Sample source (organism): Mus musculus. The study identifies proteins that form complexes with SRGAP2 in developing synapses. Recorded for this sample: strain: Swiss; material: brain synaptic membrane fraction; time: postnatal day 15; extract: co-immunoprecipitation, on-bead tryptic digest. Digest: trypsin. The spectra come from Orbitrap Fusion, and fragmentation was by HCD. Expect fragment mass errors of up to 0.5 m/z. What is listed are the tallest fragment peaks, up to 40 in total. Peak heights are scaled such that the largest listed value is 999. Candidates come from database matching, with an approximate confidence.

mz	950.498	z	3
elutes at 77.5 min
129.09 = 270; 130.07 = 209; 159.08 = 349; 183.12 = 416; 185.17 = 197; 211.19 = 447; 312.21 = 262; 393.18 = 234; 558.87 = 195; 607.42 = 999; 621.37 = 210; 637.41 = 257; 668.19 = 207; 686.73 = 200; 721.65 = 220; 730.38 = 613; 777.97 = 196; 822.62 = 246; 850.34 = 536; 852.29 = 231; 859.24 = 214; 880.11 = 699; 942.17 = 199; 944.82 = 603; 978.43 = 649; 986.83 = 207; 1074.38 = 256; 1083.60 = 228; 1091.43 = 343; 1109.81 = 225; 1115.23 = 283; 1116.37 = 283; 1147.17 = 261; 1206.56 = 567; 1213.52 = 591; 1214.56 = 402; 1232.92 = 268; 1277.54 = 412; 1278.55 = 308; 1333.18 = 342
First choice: IASDGLKGRVFEVSLADLQNDEVAFR
Certainty: 90%
Other candidates: n/a
Mods: none | Backbone bonds with an ion: 12 of 25 | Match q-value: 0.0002 | Order taken from the database: I1-A2, S3-L6, K7-E12, N20-D21, E22-V23, A24-R26
Peak annotations:
129.09 = 270 <?>; 130.07 = 209 <?>; 159.08 = 349 <?>; 183.12 = 416 <?>; 185.17 = 197 <b2+>; 211.19 = 447 <?>; 312.21 = 262 <?>; 393.18 = 234 <y3+>; 558.87 = 195 <?>; 607.42 = 999 <?>; 621.37 = 210 <y5+>; 637.41 = 257 <b12++>; 668.19 = 207 <?>; 686.73 = 200 <b13++>; 721.65 = 220 <?>; 730.38 = 613 <b14++>; 777.97 = 196 <b15-H2O++>; 822.62 = 246 <b16++>; 850.34 = 536 <y7+>; 852.29 = 231 <?>; 859.24 = 214 <?>; 880.11 = 699 <b17++>; 942.17 = 199 <?>; 944.82 = 603 <p-H2O+++>; 978.43 = 649 <y8+>; 986.83 = 207 <?>; 1074.38 = 256 <?>; 1083.60 = 228 <?>; 1091.43 = 343 <y9+>; 1109.81 = 225 <?>; 1115.23 = 283 <b21++>; 1116.37 = 283 <?>; 1147.17 = 261 <y20++>; 1206.56 = 567 <y10+>; 1213.52 = 591 <?>; 1214.56 = 402 <?>; 1232.92 = 268 <?>; 1277.54 = 412 <y11+>; 1278.55 = 308 <y11+ isotope>; 1333.18 = 342 <y24++>